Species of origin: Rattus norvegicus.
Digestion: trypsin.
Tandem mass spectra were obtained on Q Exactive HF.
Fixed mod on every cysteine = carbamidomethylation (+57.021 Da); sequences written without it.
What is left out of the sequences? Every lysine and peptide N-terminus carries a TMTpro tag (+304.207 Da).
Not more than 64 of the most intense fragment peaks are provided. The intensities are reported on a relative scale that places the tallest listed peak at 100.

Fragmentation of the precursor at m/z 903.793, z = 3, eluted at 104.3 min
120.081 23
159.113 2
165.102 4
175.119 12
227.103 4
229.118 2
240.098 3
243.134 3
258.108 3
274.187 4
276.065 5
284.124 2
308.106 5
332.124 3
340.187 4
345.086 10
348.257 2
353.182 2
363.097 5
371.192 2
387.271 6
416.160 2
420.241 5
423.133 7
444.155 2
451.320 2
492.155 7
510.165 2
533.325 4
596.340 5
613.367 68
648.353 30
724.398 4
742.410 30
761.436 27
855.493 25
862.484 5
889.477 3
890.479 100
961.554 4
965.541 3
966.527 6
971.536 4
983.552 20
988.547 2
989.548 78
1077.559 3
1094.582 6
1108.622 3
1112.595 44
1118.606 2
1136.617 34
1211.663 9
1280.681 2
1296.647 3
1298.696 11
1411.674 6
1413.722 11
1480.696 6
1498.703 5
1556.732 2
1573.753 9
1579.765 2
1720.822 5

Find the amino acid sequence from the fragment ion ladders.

Precursor m/z 903.793, charge 3+, neutral mass 2708.357 Da.

y series, C-terminal residue first, counted from water plus a proton (19.018):
y1 175.119: +156.101 = R
y2 274.187: +99.068 = V
y3 387.271: +113.084 = L/I
y5 613.367: +226.096 = possibly E + P (order not shown)
y6 742.410: +129.043 = E
y7 855.493: +113.083 = L/I
y8 983.552: +128.059 = Q
y9 1112.595: +129.043 = E
y10 1211.663: +99.068 = V
y11 1298.696: +87.033 = S
y12 1413.722: +115.026 = D
y13 1573.753: +160.031 = C(+57.02)
y14 1720.822: +147.069 = F
How far from the last y ion to MH+? 988.54 = a stretch of undetermined residues

With a proton (1.007) as the starting point, the b ladder from the N-terminus reads:
b1 420.241: +419.234 = D with the terminal +304.21
b2 533.325: +113.084 = L/I
b3 648.353: +115.028 = D
b4 761.436: +113.083 = L/I
b5 890.479: +129.043 = E
b6 989.548: +99.069 = V
b7 1136.617: +147.069 = F
b8 1296.647: +160.030 = C(+57.02)
b9 1411.674: +115.027 = D
b10 1498.703: +87.029 = S

The steps fix DLDLEVFCDSVEQLE<226.096>LVR, where a mass stands for residues that they leave open. Any L could be I.

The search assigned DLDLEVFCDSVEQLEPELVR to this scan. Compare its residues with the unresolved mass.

PE weighs 226.095, for the gap of 226.096.
Calculated mass 2708.354 Da; observed 2708.357 Da.

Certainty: 0.99
Peak assignments: 120.081 = F immonium, 175.119 = y(1), 227.103 = internal EP, 229.118 = internal LD, 240.098 = internal EQ-H2O, 243.134 = internal LE, 258.108 = internal EQ, 274.187 = y(2), 276.065 = internal CD, 308.106 = internal FC, 340.187 = internal LEP, 345.086 = internal CDS-H2O, 353.182 = internal EQL-H2O, 363.097 = internal CDS, 371.192 = internal EQL, 387.271 = y(3), 420.241 = b(1), 423.133 = internal FCD, 510.165 = internal FCDS, 533.325 = b(2), 596.340 = y(5)-NH3, 613.367 = y(5), 648.353 = b(3), 724.398 = y(6)-H2O, 742.410 = y(6), 761.436 = b(4), 855.493 = y(7), 862.484 = a(5), 890.479 = b(5), 961.554 = a(6), 965.541 = y(8)-H2O, 966.527 = y(8)-NH3, 971.536 = b(6)-H2O, 983.552 = y(8), 989.548 = b(6), 1094.582 = y(9)-H2O, 1108.622 = a(7), 1112.595 = y(9), 1118.606 = b(7)-H2O, 1136.617 = b(7), 1211.663 = y(10), 1280.681 = y(11)-H2O, 1296.647 = b(8), 1298.696 = y(11), 1411.674 = b(9), 1413.722 = y(12), 1480.696 = b(10)-H2O, 1498.703 = b(10), 1556.732 = y(13)-NH3, 1573.753 = y(13), 1579.765 = b(11)-H2O, 1720.822 = y(14)